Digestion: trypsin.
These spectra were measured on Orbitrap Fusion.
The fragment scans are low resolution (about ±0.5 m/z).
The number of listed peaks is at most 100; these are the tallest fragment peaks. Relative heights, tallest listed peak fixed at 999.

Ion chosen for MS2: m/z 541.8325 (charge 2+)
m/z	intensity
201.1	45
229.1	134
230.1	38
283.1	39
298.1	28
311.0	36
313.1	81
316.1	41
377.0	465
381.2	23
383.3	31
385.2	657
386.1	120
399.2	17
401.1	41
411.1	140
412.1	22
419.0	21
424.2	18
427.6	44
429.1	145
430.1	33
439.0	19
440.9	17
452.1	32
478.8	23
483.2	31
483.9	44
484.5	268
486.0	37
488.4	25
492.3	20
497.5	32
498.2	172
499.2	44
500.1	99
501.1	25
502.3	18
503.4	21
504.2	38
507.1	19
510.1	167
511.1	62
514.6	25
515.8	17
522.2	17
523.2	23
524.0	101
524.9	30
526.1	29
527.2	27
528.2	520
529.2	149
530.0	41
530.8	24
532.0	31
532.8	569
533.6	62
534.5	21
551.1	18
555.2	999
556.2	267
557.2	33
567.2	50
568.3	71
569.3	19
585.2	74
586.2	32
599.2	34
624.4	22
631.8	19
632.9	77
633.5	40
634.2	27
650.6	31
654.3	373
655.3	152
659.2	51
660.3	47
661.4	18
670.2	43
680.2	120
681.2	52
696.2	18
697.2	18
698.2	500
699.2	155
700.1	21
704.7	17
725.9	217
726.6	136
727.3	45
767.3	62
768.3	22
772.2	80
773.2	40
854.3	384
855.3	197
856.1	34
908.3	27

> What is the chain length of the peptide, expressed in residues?
10 residues.

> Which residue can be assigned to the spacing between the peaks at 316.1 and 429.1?
Gap: 113.0 | Match: leucine or isoleucine (L/I) | Residue mass: 113.1

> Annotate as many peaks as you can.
[(385.2, "y(3) +PIR"), (498.2, "y(4) +I"), (555.2, "y(5) +G"), (654.3, "y(6) +V"), (854.3, "y(8) +SL"), (229.1, "b(2) +VE"), (316.1, "b(3) +S"), (429.1, "b(4) +L"), (528.2, "b(5) +V"), (585.2, "b(6) +G"), (698.2, "b(7) +I"), (908.3, "b(9) +PI"), (298.1, "b(3)-H2O"), (411.1, "b(4)-H2O"), (510.1, "b(5)-H2O"), (567.2, "b(6)-H2O"), (680.2, "b(7)-H2O"), (201.1, "a(2)"), (401.1, "a(4)"), (532.8, "p-H2O^2+"), (386.1, "y(3) M+1"), (412.1, "b(4)-H2O M+1"), (430.1, "b(4) M+1"), (499.2, "y(4) M+1"), (511.1, "b(5)-H2O M+1"), (529.2, "b(5) M+1"), (556.2, "y(5) M+1"), (586.2, "b(6) M+1"), (655.3, "y(6) M+1"), (681.2, "b(7)-H2O M+1"), (699.2, "b(7) M+1"), (855.3, "y(8) M+1")]

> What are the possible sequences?
VESLVGIPIR
How sure: firm

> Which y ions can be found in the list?
y3, y4, y5, y6 and y8.